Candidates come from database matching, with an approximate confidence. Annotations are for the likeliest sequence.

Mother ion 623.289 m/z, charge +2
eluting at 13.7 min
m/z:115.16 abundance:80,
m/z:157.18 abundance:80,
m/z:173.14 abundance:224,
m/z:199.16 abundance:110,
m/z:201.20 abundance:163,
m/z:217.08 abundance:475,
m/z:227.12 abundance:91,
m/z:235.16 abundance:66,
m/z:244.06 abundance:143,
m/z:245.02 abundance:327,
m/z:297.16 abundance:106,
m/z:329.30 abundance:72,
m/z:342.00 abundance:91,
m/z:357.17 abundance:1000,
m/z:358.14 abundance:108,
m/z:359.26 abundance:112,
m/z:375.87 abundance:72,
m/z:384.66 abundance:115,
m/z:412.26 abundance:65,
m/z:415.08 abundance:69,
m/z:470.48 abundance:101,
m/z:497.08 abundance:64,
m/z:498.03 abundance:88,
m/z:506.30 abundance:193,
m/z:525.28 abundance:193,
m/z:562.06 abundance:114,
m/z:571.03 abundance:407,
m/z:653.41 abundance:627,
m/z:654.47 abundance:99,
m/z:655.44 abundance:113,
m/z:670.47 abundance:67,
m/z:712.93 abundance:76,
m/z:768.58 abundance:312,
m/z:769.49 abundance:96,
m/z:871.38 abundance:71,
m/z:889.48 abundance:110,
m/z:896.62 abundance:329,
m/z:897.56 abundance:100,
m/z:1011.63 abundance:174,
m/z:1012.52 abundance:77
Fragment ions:
357.17 b3+
653.41 b6+
217.08 y2-H2O+
571.03 b10++ or y10-H2O++
896.62 b8+
768.58 b7+
173.14 a2+
525.28 b5+
506.30 b9++
1011.63 b9+
201.20 b2+
889.48 y8+
358.14 b3+ isotope
897.56 b8+ isotope
654.47 b6+ isotope
769.49 b7+ isotope
1012.52 b9+ isotope
329.30 a3+
871.38 y8-H2O+
235.16 y2+
Suggested sequence: SLRPAQDQDES - almost certain
PTMs: none; Calculated mass: 1244.5633 Da; Cleavages seen: 7 of 10; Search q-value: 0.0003; Protein match: Uncharacterized protein (BK022_04880, A0A1S1P8M5); Position in protein: 92-102; Precursor neutral mass: 1244.563 Da

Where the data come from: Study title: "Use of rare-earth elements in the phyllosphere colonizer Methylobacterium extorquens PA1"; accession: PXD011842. Sample from Methylorubrum extorquens PA1. Experimental condition: strain: PA1; material: bacterial cells. Enzyme: trypsin. The measurements used Orbitrap Fusion as the mass spectrometer and HCD for fragmentation. The fragment scans are low resolution (about ±0.5 m/z).